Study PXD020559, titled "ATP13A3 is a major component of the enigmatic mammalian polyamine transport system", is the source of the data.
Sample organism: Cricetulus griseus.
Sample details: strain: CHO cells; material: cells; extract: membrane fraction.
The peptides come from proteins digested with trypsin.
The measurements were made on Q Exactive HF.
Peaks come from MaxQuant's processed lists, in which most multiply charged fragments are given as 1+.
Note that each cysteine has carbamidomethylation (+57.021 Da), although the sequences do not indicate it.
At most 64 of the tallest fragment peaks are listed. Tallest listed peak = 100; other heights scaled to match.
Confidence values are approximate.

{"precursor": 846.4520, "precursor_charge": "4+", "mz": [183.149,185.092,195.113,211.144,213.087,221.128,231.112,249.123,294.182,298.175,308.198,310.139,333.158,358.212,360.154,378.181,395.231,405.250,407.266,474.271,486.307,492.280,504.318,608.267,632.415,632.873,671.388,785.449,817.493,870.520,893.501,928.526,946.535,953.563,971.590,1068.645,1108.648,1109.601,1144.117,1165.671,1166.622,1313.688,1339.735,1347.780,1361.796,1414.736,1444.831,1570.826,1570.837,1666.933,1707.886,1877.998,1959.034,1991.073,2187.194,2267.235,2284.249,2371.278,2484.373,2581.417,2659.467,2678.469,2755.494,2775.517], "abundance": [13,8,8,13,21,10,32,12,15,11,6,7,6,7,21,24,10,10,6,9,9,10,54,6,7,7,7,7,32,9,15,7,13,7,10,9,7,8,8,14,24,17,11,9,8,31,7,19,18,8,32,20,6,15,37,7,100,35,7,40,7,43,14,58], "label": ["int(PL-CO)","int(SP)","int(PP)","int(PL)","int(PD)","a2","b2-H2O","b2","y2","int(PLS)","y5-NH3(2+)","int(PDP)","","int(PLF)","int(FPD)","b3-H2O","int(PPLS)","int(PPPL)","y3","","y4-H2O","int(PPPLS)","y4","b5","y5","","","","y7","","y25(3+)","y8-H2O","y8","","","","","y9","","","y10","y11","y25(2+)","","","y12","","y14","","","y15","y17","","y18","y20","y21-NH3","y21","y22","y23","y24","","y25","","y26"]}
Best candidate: FTFPDPPPLSPPVLGLHGVTFGYEGQKPLFK - 99%
Precursor mass error: -0.4 ppm
Share of listed intensity explained: 84%
Cleavages seen: 22 of 30
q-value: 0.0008
Observed mass: 3381.779 Da